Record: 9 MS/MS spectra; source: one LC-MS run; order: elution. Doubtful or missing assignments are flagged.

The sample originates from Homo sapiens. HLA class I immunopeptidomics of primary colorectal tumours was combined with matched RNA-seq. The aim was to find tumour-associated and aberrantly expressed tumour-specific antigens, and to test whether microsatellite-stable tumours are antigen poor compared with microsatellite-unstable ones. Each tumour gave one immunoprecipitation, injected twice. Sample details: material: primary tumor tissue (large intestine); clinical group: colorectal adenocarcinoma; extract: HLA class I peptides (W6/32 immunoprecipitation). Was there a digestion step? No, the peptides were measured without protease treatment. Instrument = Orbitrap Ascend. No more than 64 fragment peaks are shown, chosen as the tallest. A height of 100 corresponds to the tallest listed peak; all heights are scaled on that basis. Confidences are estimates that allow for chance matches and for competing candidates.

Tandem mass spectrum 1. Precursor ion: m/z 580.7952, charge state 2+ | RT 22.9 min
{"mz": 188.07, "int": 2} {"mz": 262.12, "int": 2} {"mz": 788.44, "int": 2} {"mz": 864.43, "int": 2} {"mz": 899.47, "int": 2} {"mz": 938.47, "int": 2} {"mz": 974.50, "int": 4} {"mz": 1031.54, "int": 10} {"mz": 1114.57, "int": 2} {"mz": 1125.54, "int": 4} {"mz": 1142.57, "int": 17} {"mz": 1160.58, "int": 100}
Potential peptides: {"EVRSKNGQGW": 0.60}
Measured neutral mass: 1159.576 Da
Peak assignments: y2 262.12, y9 1031.54, b8 899.47, b9-H2O 938.47, parent 1160.58

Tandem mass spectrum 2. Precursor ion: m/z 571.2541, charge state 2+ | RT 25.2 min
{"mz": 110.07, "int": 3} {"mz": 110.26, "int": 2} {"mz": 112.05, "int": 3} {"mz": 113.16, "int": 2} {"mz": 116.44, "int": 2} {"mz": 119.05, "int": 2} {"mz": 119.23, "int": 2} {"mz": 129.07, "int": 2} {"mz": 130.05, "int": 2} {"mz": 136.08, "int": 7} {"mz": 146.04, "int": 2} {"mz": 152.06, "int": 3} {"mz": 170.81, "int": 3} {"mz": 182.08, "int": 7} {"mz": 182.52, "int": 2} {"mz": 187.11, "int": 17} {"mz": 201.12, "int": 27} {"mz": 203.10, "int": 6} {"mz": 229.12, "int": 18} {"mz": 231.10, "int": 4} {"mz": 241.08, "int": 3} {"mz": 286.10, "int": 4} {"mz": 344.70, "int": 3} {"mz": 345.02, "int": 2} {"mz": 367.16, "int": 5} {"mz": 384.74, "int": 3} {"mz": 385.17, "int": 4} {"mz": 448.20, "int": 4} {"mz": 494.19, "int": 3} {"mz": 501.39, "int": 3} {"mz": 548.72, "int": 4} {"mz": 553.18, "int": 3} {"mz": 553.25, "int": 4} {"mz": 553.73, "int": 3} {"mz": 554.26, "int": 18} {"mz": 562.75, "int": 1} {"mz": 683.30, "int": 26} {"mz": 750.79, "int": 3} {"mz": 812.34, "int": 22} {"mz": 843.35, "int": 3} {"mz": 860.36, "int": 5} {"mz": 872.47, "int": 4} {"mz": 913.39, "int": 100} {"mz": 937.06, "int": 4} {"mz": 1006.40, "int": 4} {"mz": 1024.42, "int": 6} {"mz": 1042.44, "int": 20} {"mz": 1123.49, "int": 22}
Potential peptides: {"VETEESREY": 0.99}
Monoisotopic mass: 1140.4935 Da
Measured neutral mass: 1140.494 Da
Peak assignments: y1 182.08, y4 554.26, y5 683.30, y6 812.34, y7 913.39, y8 1042.44, b2 229.12, y7-H2O^2+ 448.20, y8-H2O 1024.42, a2 201.12, internal ET-CO 203.10, internal ET 231.10, imm Y 136.08

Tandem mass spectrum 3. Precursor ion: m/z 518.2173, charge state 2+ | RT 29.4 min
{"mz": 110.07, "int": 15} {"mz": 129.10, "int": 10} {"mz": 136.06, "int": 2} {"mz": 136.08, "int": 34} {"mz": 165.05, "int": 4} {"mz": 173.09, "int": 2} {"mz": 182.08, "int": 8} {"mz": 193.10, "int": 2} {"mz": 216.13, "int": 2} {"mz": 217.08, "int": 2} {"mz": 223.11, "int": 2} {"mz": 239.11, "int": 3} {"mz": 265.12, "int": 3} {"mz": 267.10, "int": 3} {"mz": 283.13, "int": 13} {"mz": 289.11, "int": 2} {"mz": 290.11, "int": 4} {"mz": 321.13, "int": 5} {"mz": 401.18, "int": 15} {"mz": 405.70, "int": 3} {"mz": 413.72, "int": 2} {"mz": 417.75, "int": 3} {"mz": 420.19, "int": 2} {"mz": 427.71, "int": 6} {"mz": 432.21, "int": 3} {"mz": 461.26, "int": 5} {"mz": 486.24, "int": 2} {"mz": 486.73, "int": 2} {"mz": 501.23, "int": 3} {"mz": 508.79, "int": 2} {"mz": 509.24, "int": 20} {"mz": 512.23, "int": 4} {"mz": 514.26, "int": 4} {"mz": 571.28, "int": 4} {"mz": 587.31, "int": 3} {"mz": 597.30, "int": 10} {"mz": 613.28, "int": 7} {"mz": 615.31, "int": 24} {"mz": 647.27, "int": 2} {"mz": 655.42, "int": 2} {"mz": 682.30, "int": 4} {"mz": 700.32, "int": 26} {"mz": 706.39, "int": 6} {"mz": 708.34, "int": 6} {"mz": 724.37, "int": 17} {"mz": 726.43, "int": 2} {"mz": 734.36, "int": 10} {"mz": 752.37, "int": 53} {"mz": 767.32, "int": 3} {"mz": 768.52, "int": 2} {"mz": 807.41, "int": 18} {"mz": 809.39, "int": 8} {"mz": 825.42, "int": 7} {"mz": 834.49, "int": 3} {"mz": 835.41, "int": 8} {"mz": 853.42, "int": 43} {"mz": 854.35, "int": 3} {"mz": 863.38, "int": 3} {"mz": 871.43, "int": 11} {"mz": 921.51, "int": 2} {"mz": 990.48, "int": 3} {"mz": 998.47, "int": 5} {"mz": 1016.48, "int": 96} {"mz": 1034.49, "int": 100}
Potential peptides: {"DGYSTKDSY": 0.90}
Monoisotopic mass: 1034.4193 Da
Measured neutral mass: 1034.420 Da
Peak assignments: y1 182.08, y4 512.23, y5 613.28, y6 700.32, y7 863.38, b7 767.32, b8 854.35, y6-H2O 682.30, imm Y 136.08
Likely also present: REDITHTY (2+), giving y2 283.13, b3 401.18, y3 420.19, b4 514.26, b5 615.31, b6 752.37, b7 853.42

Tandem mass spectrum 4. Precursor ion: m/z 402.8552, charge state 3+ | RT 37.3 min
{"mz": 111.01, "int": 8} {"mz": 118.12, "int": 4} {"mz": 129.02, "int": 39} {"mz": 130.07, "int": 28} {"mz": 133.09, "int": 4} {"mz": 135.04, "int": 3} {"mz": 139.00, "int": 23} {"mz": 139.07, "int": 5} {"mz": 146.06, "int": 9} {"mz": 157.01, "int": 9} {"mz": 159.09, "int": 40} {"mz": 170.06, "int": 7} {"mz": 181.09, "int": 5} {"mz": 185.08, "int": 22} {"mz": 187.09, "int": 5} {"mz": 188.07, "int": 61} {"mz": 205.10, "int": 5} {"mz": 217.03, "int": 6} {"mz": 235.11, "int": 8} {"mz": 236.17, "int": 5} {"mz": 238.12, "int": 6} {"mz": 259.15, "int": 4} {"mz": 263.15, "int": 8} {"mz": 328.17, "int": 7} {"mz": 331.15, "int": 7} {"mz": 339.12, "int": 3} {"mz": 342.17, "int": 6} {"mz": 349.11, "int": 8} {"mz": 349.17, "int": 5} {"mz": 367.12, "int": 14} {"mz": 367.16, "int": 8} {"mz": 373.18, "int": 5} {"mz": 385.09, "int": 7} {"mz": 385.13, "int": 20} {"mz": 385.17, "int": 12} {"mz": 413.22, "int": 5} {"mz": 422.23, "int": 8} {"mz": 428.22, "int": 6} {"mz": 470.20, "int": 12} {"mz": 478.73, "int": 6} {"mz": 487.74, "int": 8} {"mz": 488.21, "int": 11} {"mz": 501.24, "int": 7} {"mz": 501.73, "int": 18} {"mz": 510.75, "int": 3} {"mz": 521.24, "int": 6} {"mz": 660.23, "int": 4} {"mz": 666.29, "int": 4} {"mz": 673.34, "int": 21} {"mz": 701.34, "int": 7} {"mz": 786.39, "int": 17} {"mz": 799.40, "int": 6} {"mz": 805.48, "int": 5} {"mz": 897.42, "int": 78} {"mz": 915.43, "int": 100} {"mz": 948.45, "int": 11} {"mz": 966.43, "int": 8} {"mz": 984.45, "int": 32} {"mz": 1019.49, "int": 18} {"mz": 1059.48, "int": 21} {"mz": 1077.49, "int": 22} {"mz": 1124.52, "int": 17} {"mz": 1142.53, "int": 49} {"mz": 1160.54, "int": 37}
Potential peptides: {"ESRDGRVDSW": 0.99}
Monoisotopic mass: 1205.5425 Da
Measured neutral mass: 1205.544 Da
Peak assignments: y1 205.10, b3 373.18, b4 488.21, b6 701.34, b8 915.43, b9^2+ 501.73, y1-H2O 187.09, b4-H2O 470.20, b6-H2O^2+ 342.17, b8-H2O 897.42, b9-H2O 984.45, a6 673.34, internal DGRV 428.22, imm W 159.09

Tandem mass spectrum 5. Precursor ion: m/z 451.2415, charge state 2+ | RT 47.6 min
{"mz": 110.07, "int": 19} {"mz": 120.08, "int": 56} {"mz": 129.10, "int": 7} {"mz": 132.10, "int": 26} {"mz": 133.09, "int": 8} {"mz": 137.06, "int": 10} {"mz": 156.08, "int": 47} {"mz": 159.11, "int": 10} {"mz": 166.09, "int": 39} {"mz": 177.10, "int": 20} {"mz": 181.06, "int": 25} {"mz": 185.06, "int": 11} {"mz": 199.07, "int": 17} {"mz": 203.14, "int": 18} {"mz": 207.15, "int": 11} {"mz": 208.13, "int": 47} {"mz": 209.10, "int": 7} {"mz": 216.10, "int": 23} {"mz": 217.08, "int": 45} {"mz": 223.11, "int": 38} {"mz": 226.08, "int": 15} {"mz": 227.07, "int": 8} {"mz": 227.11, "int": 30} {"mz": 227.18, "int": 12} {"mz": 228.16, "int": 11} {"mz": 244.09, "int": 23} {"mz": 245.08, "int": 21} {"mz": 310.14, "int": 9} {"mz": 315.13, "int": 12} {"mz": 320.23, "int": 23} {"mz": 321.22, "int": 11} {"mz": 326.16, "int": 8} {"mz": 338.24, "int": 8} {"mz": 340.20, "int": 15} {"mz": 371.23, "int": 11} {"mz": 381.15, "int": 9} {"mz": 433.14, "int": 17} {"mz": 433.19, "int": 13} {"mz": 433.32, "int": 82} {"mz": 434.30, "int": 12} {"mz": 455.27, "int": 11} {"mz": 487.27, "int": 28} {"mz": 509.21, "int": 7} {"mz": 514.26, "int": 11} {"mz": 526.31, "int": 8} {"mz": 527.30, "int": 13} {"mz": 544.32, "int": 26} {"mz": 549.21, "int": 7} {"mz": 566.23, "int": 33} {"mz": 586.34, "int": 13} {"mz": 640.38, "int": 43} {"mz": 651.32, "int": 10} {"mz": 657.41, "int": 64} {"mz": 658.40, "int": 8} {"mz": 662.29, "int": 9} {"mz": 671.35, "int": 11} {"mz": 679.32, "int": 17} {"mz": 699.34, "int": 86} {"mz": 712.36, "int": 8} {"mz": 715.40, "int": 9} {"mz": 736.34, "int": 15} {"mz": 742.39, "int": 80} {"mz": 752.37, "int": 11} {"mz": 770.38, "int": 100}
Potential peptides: {"DELRANAL": 0.95}
Monoisotopic mass: 900.4665 Da
Measured neutral mass: 900.468 Da
Peak assignments: y1 132.10, y2 203.14, y5 544.32, y6 657.41, b2 245.08, b4 514.26, b6 699.34, b7 770.38, y5-NH3 527.30, y6-NH3 640.38, b2-H2O 227.07, b7-H2O 752.37, a2 217.08, a6 671.35, a7 742.39, internal LRAN 455.27
Likely also present: NEHQGIGF (2+), giving y1 166.09, y2 223.11, b2 244.09, b3 381.15, b4 509.21, b5 566.23, b6 679.32, b7 736.34

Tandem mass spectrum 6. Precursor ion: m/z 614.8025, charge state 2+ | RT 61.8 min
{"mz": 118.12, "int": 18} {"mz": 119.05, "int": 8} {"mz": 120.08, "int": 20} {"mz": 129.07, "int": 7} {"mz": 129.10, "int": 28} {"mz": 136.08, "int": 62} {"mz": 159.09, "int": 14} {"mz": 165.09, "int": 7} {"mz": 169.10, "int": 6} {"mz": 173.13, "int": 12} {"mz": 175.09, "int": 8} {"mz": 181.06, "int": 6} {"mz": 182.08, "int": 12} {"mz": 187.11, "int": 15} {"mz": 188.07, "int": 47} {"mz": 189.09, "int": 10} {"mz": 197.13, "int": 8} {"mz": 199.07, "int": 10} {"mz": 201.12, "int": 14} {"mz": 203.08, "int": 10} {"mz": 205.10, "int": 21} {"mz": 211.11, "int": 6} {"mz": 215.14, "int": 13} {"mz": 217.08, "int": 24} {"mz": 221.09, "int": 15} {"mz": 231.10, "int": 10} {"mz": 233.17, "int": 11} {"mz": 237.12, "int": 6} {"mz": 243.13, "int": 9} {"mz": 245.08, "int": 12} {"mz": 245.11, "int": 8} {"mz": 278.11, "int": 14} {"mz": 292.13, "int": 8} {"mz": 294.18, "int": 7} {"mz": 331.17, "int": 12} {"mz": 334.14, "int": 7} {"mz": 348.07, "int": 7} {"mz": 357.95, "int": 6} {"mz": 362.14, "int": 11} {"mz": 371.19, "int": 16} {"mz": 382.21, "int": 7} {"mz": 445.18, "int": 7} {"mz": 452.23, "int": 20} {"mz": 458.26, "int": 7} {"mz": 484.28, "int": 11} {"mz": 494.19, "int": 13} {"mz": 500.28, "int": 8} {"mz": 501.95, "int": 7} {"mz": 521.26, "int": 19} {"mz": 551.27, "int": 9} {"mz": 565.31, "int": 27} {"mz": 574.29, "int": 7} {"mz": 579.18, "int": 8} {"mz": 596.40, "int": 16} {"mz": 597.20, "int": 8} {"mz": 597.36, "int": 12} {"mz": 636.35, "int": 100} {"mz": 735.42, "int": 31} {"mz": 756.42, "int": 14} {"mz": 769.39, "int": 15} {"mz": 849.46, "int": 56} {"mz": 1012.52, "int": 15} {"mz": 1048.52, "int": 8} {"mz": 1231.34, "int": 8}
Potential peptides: {"DTYNVAIRNY": 0.99}
Monoisotopic mass: 1227.5884 Da
Measured neutral mass: 1227.590 Da
Peak assignments: y1 182.08, y3 452.23, y4 565.31, y5 636.35, y6 735.42, y7 849.46, y8 1012.52, b2 217.08, b4 494.19, y2-H2O 278.11, b2-H2O 199.07, b3-H2O 362.14, a2 189.09, imm Y 136.08

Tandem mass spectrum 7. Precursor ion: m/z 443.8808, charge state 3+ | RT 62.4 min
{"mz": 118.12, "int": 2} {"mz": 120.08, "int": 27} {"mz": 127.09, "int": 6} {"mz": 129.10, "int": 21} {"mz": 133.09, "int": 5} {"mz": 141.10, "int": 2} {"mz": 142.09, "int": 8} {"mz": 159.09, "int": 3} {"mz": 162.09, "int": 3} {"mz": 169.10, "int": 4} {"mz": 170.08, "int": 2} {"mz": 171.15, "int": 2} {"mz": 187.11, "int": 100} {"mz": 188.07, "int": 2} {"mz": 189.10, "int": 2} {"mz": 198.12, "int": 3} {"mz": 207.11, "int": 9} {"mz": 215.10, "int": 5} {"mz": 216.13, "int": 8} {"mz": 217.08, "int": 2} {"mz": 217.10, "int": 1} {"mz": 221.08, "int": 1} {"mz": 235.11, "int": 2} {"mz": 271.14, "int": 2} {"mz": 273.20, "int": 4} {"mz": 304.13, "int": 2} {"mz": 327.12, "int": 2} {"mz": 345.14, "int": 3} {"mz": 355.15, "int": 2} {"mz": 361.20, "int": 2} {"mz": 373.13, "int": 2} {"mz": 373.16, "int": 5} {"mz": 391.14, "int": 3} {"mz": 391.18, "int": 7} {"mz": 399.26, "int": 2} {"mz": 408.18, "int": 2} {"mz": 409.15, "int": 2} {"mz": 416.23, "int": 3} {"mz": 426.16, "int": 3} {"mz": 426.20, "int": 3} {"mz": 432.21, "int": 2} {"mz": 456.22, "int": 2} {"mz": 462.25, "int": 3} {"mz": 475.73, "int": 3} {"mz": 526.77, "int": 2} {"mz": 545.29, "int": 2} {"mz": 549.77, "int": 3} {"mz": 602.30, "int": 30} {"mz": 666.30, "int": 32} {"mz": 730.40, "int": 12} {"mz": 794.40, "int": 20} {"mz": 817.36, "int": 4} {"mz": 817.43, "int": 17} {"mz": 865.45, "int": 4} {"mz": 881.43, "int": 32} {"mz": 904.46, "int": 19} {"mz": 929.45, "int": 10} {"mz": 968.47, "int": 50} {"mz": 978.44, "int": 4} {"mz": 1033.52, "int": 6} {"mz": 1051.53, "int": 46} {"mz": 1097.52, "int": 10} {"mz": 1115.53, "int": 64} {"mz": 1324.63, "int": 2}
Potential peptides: {"DVFSSKGM[Oxidation]TRW": 0.99}
Monoisotopic mass: 1328.6183 Da
Measured neutral mass: 1328.621 Da
Peak assignments: y2 361.20, y3 462.25, y5 666.30, y6 794.40, y7 881.43, y8 968.47, y9 1115.53, b2 215.10, y4-CH4SO 545.29, y5-CH4SO 602.30, y6-CH4SO 730.40, y7-CH4SO 817.43, y7-H2O^2+ 432.21, y8-CH4SO 904.46, y8-H2O^2+ 475.73, y9-CH4SO 1051.53, y9-H2O 1097.52, a2 187.11, internal SK-H2O 198.12, internal FS-CO 207.11, internal SK 216.13, internal FS-H2O 217.10, internal FS 235.11, imm F 120.08, imm W 159.09

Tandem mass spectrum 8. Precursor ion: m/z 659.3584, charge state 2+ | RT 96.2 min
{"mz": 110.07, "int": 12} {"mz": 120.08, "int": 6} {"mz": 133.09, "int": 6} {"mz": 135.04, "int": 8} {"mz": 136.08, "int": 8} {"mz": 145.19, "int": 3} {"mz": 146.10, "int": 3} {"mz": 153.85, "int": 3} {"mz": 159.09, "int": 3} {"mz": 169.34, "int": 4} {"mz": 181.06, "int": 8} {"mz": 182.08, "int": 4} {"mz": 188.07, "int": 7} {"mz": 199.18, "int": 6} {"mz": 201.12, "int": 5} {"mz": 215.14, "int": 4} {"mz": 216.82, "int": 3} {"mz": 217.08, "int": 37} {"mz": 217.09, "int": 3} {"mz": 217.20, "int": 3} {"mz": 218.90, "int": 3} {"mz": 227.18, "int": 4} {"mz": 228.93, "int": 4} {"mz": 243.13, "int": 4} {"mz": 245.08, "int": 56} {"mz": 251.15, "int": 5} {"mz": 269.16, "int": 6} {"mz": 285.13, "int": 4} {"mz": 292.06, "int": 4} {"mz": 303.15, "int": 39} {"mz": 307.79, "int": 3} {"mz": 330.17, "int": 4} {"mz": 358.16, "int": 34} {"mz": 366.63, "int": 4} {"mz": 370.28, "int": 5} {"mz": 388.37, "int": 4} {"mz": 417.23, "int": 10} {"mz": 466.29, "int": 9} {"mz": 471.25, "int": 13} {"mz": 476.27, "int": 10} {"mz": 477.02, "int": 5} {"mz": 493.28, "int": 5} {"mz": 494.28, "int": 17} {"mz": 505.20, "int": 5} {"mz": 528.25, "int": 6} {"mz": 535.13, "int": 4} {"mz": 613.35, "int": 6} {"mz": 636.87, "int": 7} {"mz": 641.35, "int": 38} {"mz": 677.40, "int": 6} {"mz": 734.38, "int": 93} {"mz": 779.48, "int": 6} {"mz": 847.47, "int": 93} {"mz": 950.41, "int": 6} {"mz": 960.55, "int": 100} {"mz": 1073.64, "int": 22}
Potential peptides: {"DEIILPRGLEY": 0.95}
Monoisotopic mass: 1316.6976 Da
Measured neutral mass: 1316.702 Da
Peak assignments: y1 182.08, y6 734.38, y7 847.47, y8 960.55, y9 1073.64, b2 245.08, b3 358.16, b4 471.25, a2 217.08, a3 330.17, internal II-CO 199.18, internal EI-CO 215.14, internal II 227.18, internal EI 243.13, imm Y 136.08

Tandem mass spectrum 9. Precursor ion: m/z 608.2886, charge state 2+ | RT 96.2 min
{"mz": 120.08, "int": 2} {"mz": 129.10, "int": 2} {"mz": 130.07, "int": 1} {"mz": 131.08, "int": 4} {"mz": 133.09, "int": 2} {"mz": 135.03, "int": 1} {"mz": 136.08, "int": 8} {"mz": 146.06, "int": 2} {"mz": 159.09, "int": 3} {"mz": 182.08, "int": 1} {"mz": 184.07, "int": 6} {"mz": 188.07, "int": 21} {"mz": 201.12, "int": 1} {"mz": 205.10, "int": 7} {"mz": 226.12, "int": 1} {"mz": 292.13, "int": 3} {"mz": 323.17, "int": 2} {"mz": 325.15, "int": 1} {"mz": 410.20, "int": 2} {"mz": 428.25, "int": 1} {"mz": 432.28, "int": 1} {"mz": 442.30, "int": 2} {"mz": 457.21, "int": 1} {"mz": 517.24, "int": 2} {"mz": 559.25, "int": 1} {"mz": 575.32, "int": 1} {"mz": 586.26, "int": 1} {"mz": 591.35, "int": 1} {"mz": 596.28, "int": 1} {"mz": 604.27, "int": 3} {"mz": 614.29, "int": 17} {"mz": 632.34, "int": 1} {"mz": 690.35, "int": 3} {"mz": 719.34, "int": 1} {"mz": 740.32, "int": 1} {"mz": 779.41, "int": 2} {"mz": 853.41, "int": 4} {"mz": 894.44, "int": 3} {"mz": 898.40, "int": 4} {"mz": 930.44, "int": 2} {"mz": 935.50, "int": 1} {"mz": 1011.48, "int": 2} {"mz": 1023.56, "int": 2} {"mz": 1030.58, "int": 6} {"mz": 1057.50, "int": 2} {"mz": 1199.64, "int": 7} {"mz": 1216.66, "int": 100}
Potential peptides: {"SAYDFKADIW": 0.99}
Monoisotopic mass: 1214.5608 Da
Measured neutral mass: 1214.563 Da
Peak assignments: y1 205.10, y5 632.34, y6 779.41, y7 894.44, y8 1057.50, b8 898.40, b9 1011.48, a2 131.08, imm F 120.08, imm Y 136.08, imm W 159.09
Likely also present: EVNNFPPQSW (2+), giving y2 292.13, b4 457.21, y4 517.24, b5 604.27, y5 614.29